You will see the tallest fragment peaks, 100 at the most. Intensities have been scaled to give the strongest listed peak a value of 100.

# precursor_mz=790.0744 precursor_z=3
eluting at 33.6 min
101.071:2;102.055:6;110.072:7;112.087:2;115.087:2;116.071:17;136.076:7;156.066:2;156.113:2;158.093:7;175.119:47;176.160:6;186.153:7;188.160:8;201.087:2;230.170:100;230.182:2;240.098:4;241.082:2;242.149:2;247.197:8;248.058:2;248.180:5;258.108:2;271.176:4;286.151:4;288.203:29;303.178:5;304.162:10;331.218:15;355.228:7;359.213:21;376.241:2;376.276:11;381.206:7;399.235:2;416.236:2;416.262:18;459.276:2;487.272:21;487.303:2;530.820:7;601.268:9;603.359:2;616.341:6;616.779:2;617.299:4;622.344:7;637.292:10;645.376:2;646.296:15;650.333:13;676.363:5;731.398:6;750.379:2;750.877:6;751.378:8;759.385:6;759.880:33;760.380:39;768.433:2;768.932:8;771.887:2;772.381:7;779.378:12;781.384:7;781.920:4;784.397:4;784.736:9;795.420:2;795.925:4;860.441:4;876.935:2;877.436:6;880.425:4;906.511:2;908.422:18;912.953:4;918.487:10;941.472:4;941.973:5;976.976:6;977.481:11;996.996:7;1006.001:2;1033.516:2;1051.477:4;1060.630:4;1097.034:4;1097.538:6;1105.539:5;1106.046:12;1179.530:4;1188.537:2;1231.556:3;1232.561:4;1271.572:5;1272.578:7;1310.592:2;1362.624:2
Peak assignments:
101.07  imm. Q
102.06  imm. E
112.09  imm. R-NH3
136.08  imm. Y
158.09  y1-NH3
175.12  y1
230.17  intact tag
286.15  y2-NH3
303.18  y2
331.22  a1
359.21  b1
399.24  y3-NH3
416.26  y3
459.28  a2
487.27  b2
487.30  y6^2
530.82  y7^2
616.34  y5
622.34  a3
645.38  int ESK[TMT6plex]A
650.33  b3
751.38  a4
779.38  b4
784.40  prec-NH3^3
784.74  prec-NH3^3 iso1
795.42  y11^2
795.93  y11^2 iso1
876.94  b10^2
880.43  a5
908.42  b5
941.47  y13^2
941.97  y13^2 iso1
976.98  b12^2
977.48  b12^2 iso1
997.00  y14-NH3^2
1033.52  b13^2
1051.48  b6
1060.63  y7
1097.54  b14^2
1179.53  b7
Top hit: [TMT6plex]-EQYEEE[Methyl]QESK[TMT6plex]AELQR
Confidence in the match: probable, 85%
Not ruled out: anything else (outside chance, 15%)
Elemental formula: C95[13C]8H164N24[15N]2O37
Precursor mass error: +2.3 ppm
Intensity explained: 51%
Bond coverage: 13 of 14
Taxon: Mus musculus
Measured neutral mass: 2367.201 Da

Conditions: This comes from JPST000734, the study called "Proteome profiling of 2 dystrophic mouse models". Taxon: Mus musculus. The sample: strain: C57BL/6 background; material: tibialis anterior muscle; health: mixed: healthy and Duchenne muscular dystrophy models; time: 16 weeks of age; multiplexed genotypes: wild type, mdx, mdx52 (3 mice each); fraction: IEF fraction 37. The peptides result from digestion with trypsin. How were the spectra acquired? On Q Exactive, using HCD.